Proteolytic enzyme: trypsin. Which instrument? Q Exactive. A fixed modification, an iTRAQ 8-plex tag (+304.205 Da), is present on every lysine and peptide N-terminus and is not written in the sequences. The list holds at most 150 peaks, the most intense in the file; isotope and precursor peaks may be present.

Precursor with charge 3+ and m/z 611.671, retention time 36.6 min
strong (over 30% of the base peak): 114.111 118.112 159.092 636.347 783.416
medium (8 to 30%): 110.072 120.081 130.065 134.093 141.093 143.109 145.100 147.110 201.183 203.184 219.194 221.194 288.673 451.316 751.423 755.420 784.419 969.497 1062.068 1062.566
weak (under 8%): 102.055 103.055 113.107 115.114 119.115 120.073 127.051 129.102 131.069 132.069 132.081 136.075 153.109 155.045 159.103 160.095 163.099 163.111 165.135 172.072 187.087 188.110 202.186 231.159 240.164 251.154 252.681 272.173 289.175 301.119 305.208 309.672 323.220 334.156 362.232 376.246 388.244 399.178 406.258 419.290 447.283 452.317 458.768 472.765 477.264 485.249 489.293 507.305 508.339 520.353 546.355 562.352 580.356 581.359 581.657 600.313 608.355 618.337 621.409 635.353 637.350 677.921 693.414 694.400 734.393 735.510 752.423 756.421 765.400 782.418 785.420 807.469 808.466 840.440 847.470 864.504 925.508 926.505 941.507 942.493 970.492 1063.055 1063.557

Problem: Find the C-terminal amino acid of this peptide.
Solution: That is lysine (K).

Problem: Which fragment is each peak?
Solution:
y1 451.316
y2 580.356
y3 694.400
y4 751.423
y5 864.504
b1 406.258
b2 507.305
b3 636.347
b4 783.416
b5 969.497
y2-H2O 562.352
y4-NH3 734.393
b2-H2O 489.293
b3-H2O 618.337
b4-H2O 765.400
a3 608.355
a4 755.420
imm. E 102.055
imm. W 159.092
whole tag 305.208
reporter ion 113.107
reporter ion 114.111
reporter ion 115.114
reporter ion 118.112
reporter ion 119.115
imm. W isotope 160.095
y1 isotope 452.317
y2 isotope 581.359
b3 isotope 637.350
y4 isotope 752.423
a4 isotope 756.421
b4 isotope 784.419
b4 2nd isotope 785.420
b5 isotope 970.492

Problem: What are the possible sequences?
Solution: TTEFWLGNEK - 0.99

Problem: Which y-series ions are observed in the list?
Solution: y1, y2, y3, y4 and y5.

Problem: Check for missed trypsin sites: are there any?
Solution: No missed sites.

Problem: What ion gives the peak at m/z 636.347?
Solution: Peak m/z 636.347 -> b3: the first 3 residues (TTE), charge 1+.